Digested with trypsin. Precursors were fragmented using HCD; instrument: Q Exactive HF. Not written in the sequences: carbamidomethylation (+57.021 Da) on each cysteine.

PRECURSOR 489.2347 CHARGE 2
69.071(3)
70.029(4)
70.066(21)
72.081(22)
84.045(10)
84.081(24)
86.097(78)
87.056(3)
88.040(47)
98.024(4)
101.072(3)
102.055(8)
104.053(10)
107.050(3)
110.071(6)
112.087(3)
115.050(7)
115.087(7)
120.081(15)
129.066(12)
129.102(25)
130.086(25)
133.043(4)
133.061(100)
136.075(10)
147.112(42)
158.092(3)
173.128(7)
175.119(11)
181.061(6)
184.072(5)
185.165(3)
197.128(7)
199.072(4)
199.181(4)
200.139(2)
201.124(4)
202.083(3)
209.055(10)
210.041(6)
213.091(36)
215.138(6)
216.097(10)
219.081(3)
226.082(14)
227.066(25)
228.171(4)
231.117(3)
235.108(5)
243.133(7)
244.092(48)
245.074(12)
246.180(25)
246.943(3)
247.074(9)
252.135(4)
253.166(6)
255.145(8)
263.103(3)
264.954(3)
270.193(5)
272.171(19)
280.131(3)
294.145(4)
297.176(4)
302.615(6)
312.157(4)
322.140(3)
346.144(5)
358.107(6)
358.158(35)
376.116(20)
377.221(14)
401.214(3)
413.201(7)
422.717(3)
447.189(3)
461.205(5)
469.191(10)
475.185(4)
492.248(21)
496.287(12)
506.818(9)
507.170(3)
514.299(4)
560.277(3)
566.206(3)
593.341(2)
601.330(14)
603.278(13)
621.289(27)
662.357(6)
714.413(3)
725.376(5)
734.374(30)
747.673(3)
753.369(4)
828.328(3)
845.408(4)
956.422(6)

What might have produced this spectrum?
DQLEDMVK
Confidence: 0.99

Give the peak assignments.
imm(V) 72.08, imm(E-H2O) 84.05, imm(K-NH3) 84.08, imm(L/I) 86.10, a1 88.04, imm(Q) 101.07, imm(E) 102.06, imm(M) 104.05, y1-H2O 129.10, y1-NH3 130.09, y1 147.11, LE-CO internal 215.14, a2 216.10, DM-CO internal 219.08, b2-H2O 226.08, b2-NH3 227.07, y2-H2O 228.17, MV internal 231.12, LE internal 243.13, b2 244.09, ED internal 245.07, y2 246.18, DM internal 247.07, DMV internal 346.14, EDM-H2O internal 358.11, LED internal 358.16, EDM internal 376.12, y3 377.22, y7-H2O^2 422.72, b4-NH3 469.19, EDMV internal 475.19, y4 492.25, y5-H2O 603.28, y5 621.29, y6 734.37, y7-NH3 845.41

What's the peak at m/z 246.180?
Assignment for m/z 246.180: y2, i.e. the last 2 residues (VK), charge 1+.

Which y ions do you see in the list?
y1, y2, y3, y4, y5 and y6.

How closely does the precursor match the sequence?
The error is +1.3 ppm, given a calculated m/z of 489.2341.

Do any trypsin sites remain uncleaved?
It has none.